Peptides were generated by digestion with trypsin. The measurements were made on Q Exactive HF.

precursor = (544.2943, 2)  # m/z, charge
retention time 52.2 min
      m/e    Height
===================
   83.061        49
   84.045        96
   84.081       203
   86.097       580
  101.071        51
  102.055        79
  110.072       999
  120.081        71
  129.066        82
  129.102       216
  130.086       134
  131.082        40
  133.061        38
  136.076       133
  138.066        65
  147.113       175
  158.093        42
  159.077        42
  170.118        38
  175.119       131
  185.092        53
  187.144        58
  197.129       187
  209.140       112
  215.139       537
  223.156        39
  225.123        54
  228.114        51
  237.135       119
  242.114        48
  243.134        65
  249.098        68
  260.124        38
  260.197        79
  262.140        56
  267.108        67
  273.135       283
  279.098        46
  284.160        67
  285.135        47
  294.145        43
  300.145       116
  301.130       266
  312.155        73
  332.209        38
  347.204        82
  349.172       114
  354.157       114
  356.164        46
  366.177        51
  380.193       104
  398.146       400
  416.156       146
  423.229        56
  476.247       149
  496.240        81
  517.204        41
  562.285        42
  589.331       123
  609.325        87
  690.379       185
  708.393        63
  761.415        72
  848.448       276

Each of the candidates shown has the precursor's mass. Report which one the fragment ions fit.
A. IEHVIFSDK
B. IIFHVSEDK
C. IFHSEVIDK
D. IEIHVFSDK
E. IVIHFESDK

Best fit: A
Matched b and y ion counts: 9 for A, 2 for B, 3 for C, 6 for D and 3 for E.

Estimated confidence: 0.99
Peak annotations:
| m/z | ion |
|---|---|
| 147.113 | y(1) |
| 262.140 | y(2) |
| 349.172 | y(3) |
| 496.240 | y(4) |
| 609.325 | y(5) |
| 708.393 | y(6) |
| 423.229 | y(7) 2+ |
| 243.134 | b(2) |
| 380.193 | b(3) |
| 129.102 | y(1)-H2O |
| 130.086 | y(1)-NH3 |
| 690.379 | y(6)-H2O |
| 225.123 | b(2)-H2O |
| 215.139 | a(2) |
| 209.140 | int HV-CO |
| 237.135 | int HV |
| 249.098 | int EH-H2O |
| 267.108 | int EH |
| 366.177 | int EHV |
| 84.045 | immonium E-H2O |
| 84.081 | immonium K-NH3 |
| 86.097 | immonium L/I |
| 102.055 | immonium E |
| 110.072 | immonium H |
| 120.081 | immonium F |